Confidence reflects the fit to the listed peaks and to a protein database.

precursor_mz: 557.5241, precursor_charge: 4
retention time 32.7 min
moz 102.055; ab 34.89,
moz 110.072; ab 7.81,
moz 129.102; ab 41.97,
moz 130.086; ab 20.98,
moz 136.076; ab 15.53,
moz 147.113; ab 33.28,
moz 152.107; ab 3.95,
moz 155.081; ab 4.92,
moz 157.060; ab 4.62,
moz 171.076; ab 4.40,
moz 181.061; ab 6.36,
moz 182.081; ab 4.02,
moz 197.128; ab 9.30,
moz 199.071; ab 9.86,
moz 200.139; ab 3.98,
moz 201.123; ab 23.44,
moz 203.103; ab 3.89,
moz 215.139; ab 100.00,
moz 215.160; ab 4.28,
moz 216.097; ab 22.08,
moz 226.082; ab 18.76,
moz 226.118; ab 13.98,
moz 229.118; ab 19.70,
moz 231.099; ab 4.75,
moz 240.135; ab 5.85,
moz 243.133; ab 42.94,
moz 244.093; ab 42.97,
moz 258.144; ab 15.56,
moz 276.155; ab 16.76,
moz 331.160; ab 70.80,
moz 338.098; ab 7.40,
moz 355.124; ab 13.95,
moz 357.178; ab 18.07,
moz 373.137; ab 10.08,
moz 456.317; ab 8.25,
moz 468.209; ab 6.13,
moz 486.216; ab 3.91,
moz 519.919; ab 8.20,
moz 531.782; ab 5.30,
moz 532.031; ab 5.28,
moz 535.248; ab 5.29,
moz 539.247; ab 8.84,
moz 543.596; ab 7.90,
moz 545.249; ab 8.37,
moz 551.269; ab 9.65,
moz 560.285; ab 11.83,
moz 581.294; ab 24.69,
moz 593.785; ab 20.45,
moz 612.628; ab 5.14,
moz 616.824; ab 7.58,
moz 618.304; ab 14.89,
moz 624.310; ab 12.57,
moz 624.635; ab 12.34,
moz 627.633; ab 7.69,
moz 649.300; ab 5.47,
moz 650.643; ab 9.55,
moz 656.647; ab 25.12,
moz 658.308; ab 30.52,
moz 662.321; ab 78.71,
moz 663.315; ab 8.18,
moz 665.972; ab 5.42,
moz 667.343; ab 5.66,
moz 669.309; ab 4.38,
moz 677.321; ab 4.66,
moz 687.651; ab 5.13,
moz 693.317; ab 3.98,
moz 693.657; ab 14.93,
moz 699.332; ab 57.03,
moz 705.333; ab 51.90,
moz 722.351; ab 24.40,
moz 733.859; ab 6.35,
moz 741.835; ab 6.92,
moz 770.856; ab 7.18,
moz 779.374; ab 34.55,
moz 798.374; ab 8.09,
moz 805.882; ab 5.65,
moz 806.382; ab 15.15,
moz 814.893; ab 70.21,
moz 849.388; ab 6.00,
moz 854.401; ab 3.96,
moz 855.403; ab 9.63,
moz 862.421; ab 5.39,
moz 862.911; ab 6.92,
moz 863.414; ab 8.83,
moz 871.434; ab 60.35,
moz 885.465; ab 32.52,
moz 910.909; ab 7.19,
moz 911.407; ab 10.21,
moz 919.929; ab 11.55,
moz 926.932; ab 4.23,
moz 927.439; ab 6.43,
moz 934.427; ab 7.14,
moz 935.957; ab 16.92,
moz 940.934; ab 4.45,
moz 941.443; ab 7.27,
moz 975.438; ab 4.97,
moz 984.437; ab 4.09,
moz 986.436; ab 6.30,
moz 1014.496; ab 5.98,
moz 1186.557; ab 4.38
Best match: LENELANKESLHRQC(+57.02)EEK (prob. 0.99)
Modified residues: carbamidomethylation on C15 | Matched intensity: 62% | From protein: Liprin-alpha-4 (PPFIA4, O75335) | Residues: 322-339 | Neutral mass: 2226.067 Da
Ions assigned: E immonium (102.055), H immonium (110.072), y1-H2O (129.102), y1-NH3 (130.086), y1 (147.113), int. SL (201.123), y3 2+ (203.103), a2 (215.139), int. EN-CO (216.097), int. EN-H2O (226.082), b2 (243.133), int. EN (244.093), y2-H2O (258.144), y2 (276.155), int. ENE-H2O (355.124), b3 (357.178), int. ENE (373.137), b4-H2O (468.209), b4 (486.216), y12 3+ (519.919), y13 3+ (543.596), y14 3+ (581.294), y9 2+ (593.785), y15 3+ (624.310), y10-H2O 2+ (649.300), y10 2+ (658.308), y16 3+ (662.321), y17 3+ (705.333), y11 2+ (722.351), y12-NH3 2+ (770.856), y12 2+ (779.374), y13-H2O 2+ (805.882), y13-NH3 2+ (806.382), y13 2+ (814.893), y6 (849.388), y14-H2O 2+ (862.421), y14 2+ (871.434), y15-NH3 2+ (927.439), y15 2+ (935.957), y7 (986.436), y9 (1186.557)

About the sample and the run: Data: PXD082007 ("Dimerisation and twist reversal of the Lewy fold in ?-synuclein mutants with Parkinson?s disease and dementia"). The origin of the sample is Homo sapiens. The enzyme used for digestion was trypsin. Fragmentation: HCD.